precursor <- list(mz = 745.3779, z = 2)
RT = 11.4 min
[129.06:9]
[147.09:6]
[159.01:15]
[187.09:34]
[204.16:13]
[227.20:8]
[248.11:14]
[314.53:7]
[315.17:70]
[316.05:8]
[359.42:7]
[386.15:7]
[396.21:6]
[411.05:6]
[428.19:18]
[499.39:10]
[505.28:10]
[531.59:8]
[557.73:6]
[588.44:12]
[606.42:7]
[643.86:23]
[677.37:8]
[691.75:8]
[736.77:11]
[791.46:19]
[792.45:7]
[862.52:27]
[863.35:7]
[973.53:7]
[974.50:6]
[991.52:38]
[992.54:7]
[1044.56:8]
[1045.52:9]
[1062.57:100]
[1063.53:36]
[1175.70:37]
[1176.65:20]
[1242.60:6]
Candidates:
1. DAQIAEANATKETK	0.99
Elemental formula: C61H104N18O25 | Error: -0.5 ppm | Bonds covered: 11 of 13 | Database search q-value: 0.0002 | Protein: Band 7 protein (Ccel_1382, B8I1D8) | Species: Ruminiclostridium cellulolyticum | Measured neutral mass: 1488.741 Da | Order not fixed by the main ion series: D1-A2, K11-E12
Ion assignments: 1062.57: y10, 315.17: b3, 991.52: y9, 1175.70: y11, 1063.53: y10 13C, 187.09: b2, 862.52: y8, 1176.65: y11 13C, 791.46: y7, 428.19: b4, 159.01: a2, 248.11: y2, 588.44: y11^2+ or y5-H2O, 499.39: b5, 505.28: y4, 1045.52: y10-NH3, 129.06: y1-H2O, 1044.56: y10-H2O, 677.37: y6, 792.45: y7 13C, 973.53: y9-H2O, 863.35: y8 13C, 992.54: y9 13C, 606.42: y5, 147.09: y1, 396.21: y7^2+, 1242.60: b12

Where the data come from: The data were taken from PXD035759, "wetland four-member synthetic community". Sample details: organism: Ruminiclostridium cellulolyticum + Desulfovibrio vulgaris + Methanospirillum hungatei + Methanosaeta concilii; strain: H10 + Hildenborough + JF-1 + GP6; material: cells (quad-culture cell pellet); medium: modified VM medium with 10 g/L cellulose. Digestion of the proteins employed trypsin. Acquisition details: instrument LTQ Orbitrap Elite, fragmentation HCD. Fragment m/z values are accurate only to about 0.5.